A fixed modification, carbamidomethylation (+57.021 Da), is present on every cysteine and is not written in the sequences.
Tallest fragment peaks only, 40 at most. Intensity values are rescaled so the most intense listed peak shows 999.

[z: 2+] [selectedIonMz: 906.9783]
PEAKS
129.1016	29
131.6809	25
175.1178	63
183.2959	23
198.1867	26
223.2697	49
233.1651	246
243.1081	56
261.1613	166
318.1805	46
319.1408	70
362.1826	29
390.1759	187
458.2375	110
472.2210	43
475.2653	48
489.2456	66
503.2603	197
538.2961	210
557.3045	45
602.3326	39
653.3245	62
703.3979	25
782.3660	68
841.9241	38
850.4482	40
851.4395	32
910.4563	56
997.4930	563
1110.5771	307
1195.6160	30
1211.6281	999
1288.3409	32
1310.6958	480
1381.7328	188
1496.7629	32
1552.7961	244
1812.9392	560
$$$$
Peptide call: IFGNAVTLSKEDSYLR [very strong, 99%]
Modifications: none; Calculated mass: 1811.9418 Da; Taxon: Nitrososphaera viennensis; Neutral mass: 1811.942 Da
Assigned peaks:
y1 +R 175.12
y4 +SYL 538.30
y5 +D 653.32
y6 +E 782.37
y7 +K 910.46
y8 +S 997.49
y9 +L 1110.58
y10 +T 1211.63
y11 +V 1310.70
y12 +A 1381.73
y14 +GN 1552.80
b2 +IF 261.16
b3 +G 318.18
b5 +NA 503.26
b6 +V 602.33
y15-NH3^2 841.92
a2 233.17
a5 475.27
parent 1812.94
internal GNA 243.11
internal FGN 319.14
internal FGNA 390.18

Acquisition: Sampled organism(s): Nitrososphaera viennensis EN76. Recorded for this sample: strain: EN76; material: cells; treatment: copper limitation (TETA chelator); time: 13 days; extract: TRIzol protein extract. Proteins were digested with trypsin. Data acquired on Q Exactive Plus. Fragment m/z values are singly charged equivalents where a charge could be assigned, and as recorded otherwise.